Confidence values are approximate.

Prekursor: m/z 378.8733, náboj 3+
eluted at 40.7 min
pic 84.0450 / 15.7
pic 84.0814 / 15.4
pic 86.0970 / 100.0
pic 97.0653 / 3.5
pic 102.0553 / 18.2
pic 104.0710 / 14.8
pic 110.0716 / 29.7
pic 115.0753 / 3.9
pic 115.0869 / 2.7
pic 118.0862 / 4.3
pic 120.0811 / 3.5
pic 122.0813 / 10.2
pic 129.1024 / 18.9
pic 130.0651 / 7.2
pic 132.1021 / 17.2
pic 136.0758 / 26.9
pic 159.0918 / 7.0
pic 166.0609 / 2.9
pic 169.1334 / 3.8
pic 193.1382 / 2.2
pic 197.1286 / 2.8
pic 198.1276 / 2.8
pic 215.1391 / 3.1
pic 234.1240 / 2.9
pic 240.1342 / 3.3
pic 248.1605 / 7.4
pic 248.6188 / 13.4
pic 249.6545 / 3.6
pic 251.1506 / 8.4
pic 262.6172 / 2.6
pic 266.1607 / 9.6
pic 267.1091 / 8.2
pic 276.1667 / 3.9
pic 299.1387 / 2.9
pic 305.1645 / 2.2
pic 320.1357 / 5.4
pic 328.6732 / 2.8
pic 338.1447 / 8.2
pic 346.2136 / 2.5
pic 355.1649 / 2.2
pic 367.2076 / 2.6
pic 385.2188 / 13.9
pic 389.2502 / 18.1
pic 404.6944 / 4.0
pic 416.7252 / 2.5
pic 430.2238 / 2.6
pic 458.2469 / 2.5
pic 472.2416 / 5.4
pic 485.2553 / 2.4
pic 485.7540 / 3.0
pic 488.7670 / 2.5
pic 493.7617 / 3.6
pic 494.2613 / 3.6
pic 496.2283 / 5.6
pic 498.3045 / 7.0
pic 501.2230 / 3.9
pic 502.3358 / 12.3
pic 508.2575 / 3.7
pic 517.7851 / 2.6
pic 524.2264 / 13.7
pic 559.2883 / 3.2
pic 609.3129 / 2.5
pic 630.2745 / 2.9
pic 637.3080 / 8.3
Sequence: HEAWLIHKT
How sure: 99%
Chemical formula: C53H79N15O13
Calculated monoisotopic mass: 1133.5982 Da
Mass error: -0.1 ppm
Taxon: Homo sapiens
Neutral mass: 1133.598 Da
Residues the ladder does not order: H1-E2, K8-T9
Peak annotations:
| m/z | ion |
|---|---|
| 84.0450 | Imm-E-H2O |
| 84.0814 | Imm-K-NH3 |
| 86.0970 | Imm-L/I |
| 102.0553 | y1-H2O |
| 110.0716 | Imm-H |
| 159.0918 | Imm-W |
| 248.1605 | y2 |
| 249.6545 | y4++ |
| 251.1506 | internal-IH |
| 262.6172 | b4++ |
| 266.1607 | internal-HK |
| 267.1091 | b2 |
| 320.1357 | b3-H2O |
| 338.1447 | b3 |
| 367.2076 | y3-H2O |
| 385.2188 | y3 |
| 496.2283 | a4 |
| 498.3045 | y4 |
| 524.2264 | b4 |
| 609.3129 | a5 |
| 637.3080 | b5 |

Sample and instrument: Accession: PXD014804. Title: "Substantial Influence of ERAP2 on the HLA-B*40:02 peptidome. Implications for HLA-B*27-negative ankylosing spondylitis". The sample derives from Homo sapiens. The spectra come from peptides that were not subjected to protease digestion. Setup: Q Exactive, HCD.